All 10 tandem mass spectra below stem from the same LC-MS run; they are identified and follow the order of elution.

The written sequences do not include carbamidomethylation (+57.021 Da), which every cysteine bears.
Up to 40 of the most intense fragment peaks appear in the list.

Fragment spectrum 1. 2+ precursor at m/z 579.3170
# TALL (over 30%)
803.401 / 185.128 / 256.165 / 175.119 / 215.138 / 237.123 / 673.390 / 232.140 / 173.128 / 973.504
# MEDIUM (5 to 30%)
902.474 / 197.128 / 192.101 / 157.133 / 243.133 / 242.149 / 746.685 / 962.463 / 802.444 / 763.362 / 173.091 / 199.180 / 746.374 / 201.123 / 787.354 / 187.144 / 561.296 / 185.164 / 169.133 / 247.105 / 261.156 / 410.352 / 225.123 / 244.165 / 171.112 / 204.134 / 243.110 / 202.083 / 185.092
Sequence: IAAVGGQITDGR - 99%
Mods: none
Chemical formula: C48H84N16O17
Theoretical neutral mass: 1156.6200 Da
Mass error: -0.5 ppm
Intensity explained: 58%
Ions assigned: y8+ 803.401, b2+ 185.128, b3+ 256.165, y1+ 175.119, int(IT) 215.138, y2+ 232.140, y10+ 973.504, y9+ 902.474, int(IT-H2O) 197.128, a2+ 157.133, int(QI) 242.149, y7+ 746.374, int(IT-CO) 187.144, y5+ 561.296, int(AV) 171.112, int(GGQ) 243.110

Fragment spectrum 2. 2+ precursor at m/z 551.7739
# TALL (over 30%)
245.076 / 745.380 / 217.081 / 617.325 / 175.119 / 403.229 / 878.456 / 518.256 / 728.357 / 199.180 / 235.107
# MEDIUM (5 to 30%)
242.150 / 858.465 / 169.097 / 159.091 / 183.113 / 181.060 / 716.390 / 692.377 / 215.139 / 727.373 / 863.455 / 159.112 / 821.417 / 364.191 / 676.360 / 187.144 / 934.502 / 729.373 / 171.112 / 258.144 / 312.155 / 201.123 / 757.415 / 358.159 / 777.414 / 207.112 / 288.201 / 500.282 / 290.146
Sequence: DEIQVDLDR - 99%
Mods: none
Chemical formula: C45H75N13O19
Theoretical neutral mass: 1101.5302 Da
Mass error: +2.7 ppm
Intensity explained: 58%
Ions assigned: b2+ 245.076, y6+ 745.380, a2+ 217.081, y5+ 617.325, y1+ 175.119, y3+ 403.229, y4+ 518.256, y6-NH3+ 728.357, int(IQ) 242.150, y7+ 858.465, y6-H2O+ 727.373, y6-H2O++ 364.191, b3+ 358.159, y2+ 290.146

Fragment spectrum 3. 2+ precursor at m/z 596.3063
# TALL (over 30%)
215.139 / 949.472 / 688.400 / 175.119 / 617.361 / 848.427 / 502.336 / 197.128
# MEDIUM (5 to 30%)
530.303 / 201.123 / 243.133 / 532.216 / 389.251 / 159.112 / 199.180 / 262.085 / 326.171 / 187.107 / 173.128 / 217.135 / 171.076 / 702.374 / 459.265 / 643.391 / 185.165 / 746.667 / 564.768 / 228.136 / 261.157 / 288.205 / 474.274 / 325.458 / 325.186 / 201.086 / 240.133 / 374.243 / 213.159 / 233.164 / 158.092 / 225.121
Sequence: EITCADLTLR - 99%
Mods: only the fixed ones
Chemical formula: C49H86N14O18S
Theoretical neutral mass: 1190.5965 Da
Mass error: +1.3 ppm
Intensity explained: 68%
Ions assigned: a2+ 215.139, y8+ 949.472, y6+ 688.400, y1+ 175.119, y5+ 617.361, y7+ 848.427, y4+ 502.336, b2+ 243.133, y3+ 389.251, int(TC) 262.085, b3-H2O+ 326.171, y2+ 288.205, y1-NH3+ 158.092, b2-H2O+ 225.121

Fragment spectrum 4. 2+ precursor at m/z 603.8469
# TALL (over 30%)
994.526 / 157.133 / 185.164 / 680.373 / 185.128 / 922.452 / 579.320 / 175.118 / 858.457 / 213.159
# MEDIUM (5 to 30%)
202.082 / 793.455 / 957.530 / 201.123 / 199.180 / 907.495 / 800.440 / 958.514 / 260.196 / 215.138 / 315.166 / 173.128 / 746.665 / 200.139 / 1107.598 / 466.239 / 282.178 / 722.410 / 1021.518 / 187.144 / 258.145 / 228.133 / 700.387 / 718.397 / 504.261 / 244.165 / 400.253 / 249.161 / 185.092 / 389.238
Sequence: VLSNITLQYR - 99%
Mods: none
Chemical formula: C54H91N15O16
Theoretical neutral mass: 1205.6768 Da
Mass error: +2.0 ppm
Intensity explained: 56%
Ions assigned: y8+ 994.526, a2+ 185.164, y5+ 680.373, y4+ 579.320, y1+ 175.118, b2+ 213.159, int(SN) 202.082, y6+ 793.455, int(LS) 201.123, y7+ 907.495, int(IT) 215.138, int(LSN) 315.166, int(LS-CO) 173.128, int(NI-CO) 200.139, y3+ 466.239, b3-H2O+ 282.178, int(IT-CO) 187.144, int(NI) 228.133

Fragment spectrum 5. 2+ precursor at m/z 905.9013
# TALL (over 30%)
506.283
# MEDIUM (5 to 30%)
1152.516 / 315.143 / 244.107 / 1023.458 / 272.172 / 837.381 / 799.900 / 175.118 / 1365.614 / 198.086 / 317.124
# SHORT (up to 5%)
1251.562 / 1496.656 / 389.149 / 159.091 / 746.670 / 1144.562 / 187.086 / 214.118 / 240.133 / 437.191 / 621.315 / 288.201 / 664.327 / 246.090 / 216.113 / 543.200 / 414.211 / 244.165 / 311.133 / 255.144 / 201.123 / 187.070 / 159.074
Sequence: GWAMNVEWTDDPHPR - 99%
Mods: none
Chemical formula: C80H111N23O24S
Theoretical neutral mass: 1809.7893 Da
Mass error: -0.7 ppm
Intensity explained: 82%
Ions assigned: y4+ 506.283, y9+ 1152.516, b3+ 315.143, b2+ 244.107, y8+ 1023.458, y2+ 272.172, y7+ 837.381, y1+ 175.118, y11+ 1365.614, int(AMN) 317.124, y10+ 1251.562, y12+ 1496.656, imm. W 159.091, int(NV) 214.118, y5+ 621.315, int(MN) 246.090, a2+ 216.113, b5-NH3+ 543.200, y2-NH3+ 255.144

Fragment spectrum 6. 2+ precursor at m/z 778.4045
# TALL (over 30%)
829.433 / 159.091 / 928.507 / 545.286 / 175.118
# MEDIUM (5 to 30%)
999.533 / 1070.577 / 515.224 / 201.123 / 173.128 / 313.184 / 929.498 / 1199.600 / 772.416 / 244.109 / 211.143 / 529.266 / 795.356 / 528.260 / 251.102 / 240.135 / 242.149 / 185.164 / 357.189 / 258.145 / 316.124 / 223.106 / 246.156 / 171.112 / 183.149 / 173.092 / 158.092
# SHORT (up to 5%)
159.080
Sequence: IGWEAAVGGGIPCIR - 99%
Mods: only the fixed ones
Chemical formula: C69H110N20O19S
Theoretical neutral mass: 1554.7977 Da
Mass error: -2.1 ppm
Intensity explained: 75%
Ions assigned: y8+ 829.433, imm. W 159.091, y9+ 928.507, y4+ 545.286, y1+ 175.118, y10+ 999.533, y11+ 1070.577, y12+ 1199.600, y7+ 772.416, int(GW) 244.109, int(IP) 211.143, y4-NH3+ 528.260, int(AAV) 242.149, b3+ 357.189, b2+ 171.112, int(IP-CO) 183.149, y1-NH3+ 158.092

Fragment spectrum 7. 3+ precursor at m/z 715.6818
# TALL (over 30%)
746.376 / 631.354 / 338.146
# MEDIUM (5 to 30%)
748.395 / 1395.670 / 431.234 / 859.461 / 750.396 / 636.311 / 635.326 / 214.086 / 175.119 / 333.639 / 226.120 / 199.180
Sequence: EHAPSLIFM(+15.99)DEIDSIGAQR - 90%
Mods: oxidation on M9
Chemical formula: C92H145N25O32S
Theoretical neutral mass: 2144.0208 Da
Mass error: +1.3 ppm
Intensity explained: 66%
Ions assigned: y7+ 746.376, y6+ 631.354, b3+ 338.146, b7+ 748.395, y4+ 431.234, y8+ 859.461, y1+ 175.119

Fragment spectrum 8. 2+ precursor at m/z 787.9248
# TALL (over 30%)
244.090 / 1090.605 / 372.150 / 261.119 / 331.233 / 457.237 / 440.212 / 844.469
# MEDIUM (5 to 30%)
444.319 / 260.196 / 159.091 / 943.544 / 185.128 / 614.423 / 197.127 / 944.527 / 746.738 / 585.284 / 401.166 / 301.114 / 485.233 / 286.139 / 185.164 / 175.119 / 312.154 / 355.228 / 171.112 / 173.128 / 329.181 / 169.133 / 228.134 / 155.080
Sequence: AGDQIFVDDGLIALK - 99%
Mods: none
Chemical formula: C71H115N17O23
Theoretical neutral mass: 1573.8352 Da
Mass error: -0.1 ppm
Intensity explained: 67%
Ions assigned: b3+ 244.090, y10+ 1090.605, b4+ 372.150, y3+ 331.233, a5+ 457.237, y8+ 844.469, y4+ 444.319, y2+ 260.196, y9+ 943.544, int(IA) 185.128, y6+ 614.423, int(DDGL) 401.166, int(GDQ) 301.114, b5+ 485.233, int(DGL) 286.139, int(GL) 171.112

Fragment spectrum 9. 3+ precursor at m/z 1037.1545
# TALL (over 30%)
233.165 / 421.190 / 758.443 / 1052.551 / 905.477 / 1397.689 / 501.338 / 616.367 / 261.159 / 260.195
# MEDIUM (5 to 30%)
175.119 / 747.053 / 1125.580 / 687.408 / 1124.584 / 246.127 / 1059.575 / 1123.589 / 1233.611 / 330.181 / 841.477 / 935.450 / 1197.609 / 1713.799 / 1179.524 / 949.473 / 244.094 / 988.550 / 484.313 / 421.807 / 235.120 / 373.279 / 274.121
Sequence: FICIPHLGASTAEAEDNCAFM(+15.99)AADQIIK - 90%
Mods: oxidation on M21
Chemical formula: C134H209N35O44S3
Theoretical neutral mass: 3108.4355 Da
Mass error: +2.0 ppm
Intensity explained: 81%
Ions assigned: a2+ 233.165, b3+ 421.190, y7+ 758.443, y9+ 1052.551, y8+ 905.477, b13+ 1397.689, y4+ 501.338, y5+ 616.367, b2+ 261.159, y2+ 260.195, y10+ 2nd isotope 1125.580, y6+ 687.408, y10+ isotope 1124.584, int(IC-CO) 246.127, y10+ 1123.589, y8-CH4SO+ 841.477, b11+ 1197.609, int(DQ) 244.094, y9-CH4SO+ 988.550, y4-NH3+ 484.313, int(PH) 235.120, y3+ 373.279, int(IC) 274.121

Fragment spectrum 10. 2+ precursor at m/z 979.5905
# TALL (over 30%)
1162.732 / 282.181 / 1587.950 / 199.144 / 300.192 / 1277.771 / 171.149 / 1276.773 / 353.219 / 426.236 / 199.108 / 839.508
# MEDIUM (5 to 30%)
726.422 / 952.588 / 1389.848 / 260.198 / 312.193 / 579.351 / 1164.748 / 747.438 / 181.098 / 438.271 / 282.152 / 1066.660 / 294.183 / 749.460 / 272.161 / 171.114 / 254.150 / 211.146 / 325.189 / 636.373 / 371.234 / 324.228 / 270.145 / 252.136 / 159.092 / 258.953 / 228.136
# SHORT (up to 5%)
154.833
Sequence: VVTAPTLNPLIIFGYVLK - 99%
Mods: none
Chemical formula: C96H156N20O23
Theoretical neutral mass: 1957.1652 Da
Mass error: +0.6 ppm
Intensity explained: 93%
Ions assigned: y10+ 1162.732, b3-H2O+ 282.181, y14+ 1587.950, b2+ 199.144, b3+ 300.192, y11+ isotope 1277.771, a2+ 171.149, y11+ 1276.773, b4-H2O+ 353.219, int(PTLN) 426.236, int(PT) 199.108, y7+ 839.508, y6+ 726.422, y8+ 952.588, y12+ 1389.848, y2+ 260.198, int(PTL) 312.193, y5+ 579.351, int(PT-H2O) 181.098, int(LNPL) 438.271, int(PTL-H2O) 294.183, int(VTA) 272.161, int(PT-CO) 171.114, int(VTA-H2O) 254.150, int(PL) 211.146, int(LNP) 325.189, int(PTLNPL) 636.373, b4+ 371.234, int(PLI) 324.228, int(TAP) 270.145, int(TAP-H2O) 252.136, int(LN) 228.136

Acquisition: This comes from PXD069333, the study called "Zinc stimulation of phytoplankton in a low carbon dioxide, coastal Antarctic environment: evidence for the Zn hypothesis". For digestion, trypsin was used. Instrument | Orbitrap Fusion.